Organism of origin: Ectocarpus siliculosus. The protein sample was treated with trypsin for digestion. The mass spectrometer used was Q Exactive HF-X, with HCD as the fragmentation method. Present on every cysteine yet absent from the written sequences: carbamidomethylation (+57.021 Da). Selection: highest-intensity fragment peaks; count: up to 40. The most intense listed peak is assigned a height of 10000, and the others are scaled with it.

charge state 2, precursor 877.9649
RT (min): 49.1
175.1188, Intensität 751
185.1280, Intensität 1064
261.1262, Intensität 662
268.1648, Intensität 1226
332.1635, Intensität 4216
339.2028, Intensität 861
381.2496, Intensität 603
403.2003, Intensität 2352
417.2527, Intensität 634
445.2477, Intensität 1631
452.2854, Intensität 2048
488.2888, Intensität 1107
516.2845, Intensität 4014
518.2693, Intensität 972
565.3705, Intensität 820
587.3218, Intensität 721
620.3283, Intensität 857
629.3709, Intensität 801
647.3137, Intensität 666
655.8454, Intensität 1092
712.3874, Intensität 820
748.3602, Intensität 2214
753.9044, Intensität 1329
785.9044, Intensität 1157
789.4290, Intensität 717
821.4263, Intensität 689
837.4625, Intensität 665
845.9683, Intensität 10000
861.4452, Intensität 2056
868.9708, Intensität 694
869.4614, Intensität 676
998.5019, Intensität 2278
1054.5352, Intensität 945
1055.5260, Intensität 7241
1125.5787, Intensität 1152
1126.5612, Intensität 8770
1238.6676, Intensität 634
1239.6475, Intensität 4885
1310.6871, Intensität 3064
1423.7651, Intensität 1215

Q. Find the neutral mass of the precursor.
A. 1753.915 Da [(m/z − 1.00728) × 2].

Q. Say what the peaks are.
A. 175.1188 y1; 185.1280 b2; 261.1262 int. M[+15.9949]L; 268.1648 b3-CH4SO; 332.1635 b3; 381.2496 b4-CH4SO; 403.2003 int. AM[+15.9949]LA; 417.2527 a4; 445.2477 b4; 452.2854 b5-CH4SO; 488.2888 a5; 516.2845 b5; 518.2693 y4; 565.3705 b6-CH4SO; 620.3283 y11^2; 629.3709 b6; 647.3137 y5; 655.8454 y12^2; 712.3874 y13^2; 748.3602 y6; 753.9044 y14-CH4SO^2; 785.9044 y14^2; 789.4290 y15-CH4SO^2; 821.4263 y15^2; 845.9683 precursor-CH4SO^2; 861.4452 y7; 998.5019 y8; 1055.5260 y9; 1126.5612 y10; 1239.6475 y11; 1310.6871 y12; 1423.7651 y13

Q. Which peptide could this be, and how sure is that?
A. IAM[+15.9949]LAIAGHLTQ[+0.9840]QNTR 90% or IAM[+15.9949]LAIAGHLTQQ[+0.9840]NTR 5%

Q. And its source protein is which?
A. Light harvesting complex protein (LHCP48, D8LNK6), residues 82 to 97; it is shared, with other genes numbering 13.